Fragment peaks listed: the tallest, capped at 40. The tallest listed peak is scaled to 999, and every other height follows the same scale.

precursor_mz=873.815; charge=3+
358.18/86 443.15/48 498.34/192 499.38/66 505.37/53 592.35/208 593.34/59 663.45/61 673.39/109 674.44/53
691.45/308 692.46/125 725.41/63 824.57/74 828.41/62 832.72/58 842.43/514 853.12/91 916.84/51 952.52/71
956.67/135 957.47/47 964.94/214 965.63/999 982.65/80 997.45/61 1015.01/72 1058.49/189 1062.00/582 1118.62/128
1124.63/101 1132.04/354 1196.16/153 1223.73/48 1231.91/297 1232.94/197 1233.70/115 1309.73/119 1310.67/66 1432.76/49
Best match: (+229.16)-QFSVPPAPTRPSC(+57.02)PAVAEIPLR
ID confidence: 0.90
Runners-up: none in contention
PTMs: a TMT 6/10/11-plex tag on the N-terminus and carbamidomethylation on C13; Chemical formula: C115[13C]4H192N31[15N]O32S; Share of listed intensity explained: 64%; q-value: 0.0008; Protein match: Kinesin-like protein KIF2C (KIF2C, Q99661); Protein's organism: Homo sapiens; Precursor neutral mass: 2618.423 Da; Order taken from the database: P6-A7, P8-R10, P11-C13, P14-E18, I19-R22
Fragment matches:
358.18/86(b1) 443.15/48(unknown) 498.34/192(y4) 499.38/66(y4 13C) 505.37/53(b2) 592.35/208(b3) 593.34/59(b3 13C) 663.45/61(a4) 673.39/109(b4-18) 674.44/53(unknown)
691.45/308(b4) 692.46/125(b4 13C) 725.41/63(unknown) 824.57/74(unknown) 828.41/62(unknown) 832.72/58(y15^2+) 842.43/514(unknown) 853.12/91(unknown) 916.84/51(y17^2+) 952.52/71(b16-18^2+)
956.67/135(b7) 957.47/47(unknown) 964.94/214(y18^2+) 965.63/999(y9) 982.65/80(unknown) 997.45/61(unknown) 1015.01/72(unknown) 1058.49/189(y20^2+) 1062.00/582(b18^2+) 1118.62/128(unknown)
1124.63/101(unknown) 1132.04/354(y21^2+) 1196.16/153(unknown) 1223.73/48(unknown) 1231.91/297(unknown) 1232.94/197(unknown) 1233.70/115(unknown) 1309.73/119(y12) 1310.67/66(unknown) 1432.76/49(unknown)

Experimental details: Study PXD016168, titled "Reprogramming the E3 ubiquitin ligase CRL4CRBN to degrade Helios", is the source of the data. The sample was prepared from Homo sapiens. Sample conditions: run type: fraction series; strain: Jurkat; material: cells; health: T-cell acute lymphoblastic leukemia cell line; time: 4 hours; tmt channels: vehicle (DMSO) x3, ALV1 1 µM, ALV2 1 µM; fraction: 10. Proteins were proteolysed with trypsin. Instrument = Orbitrap Fusion Lumos; fragmentation = CID. Fragment masses are of low resolution, good to about 0.5 m/z.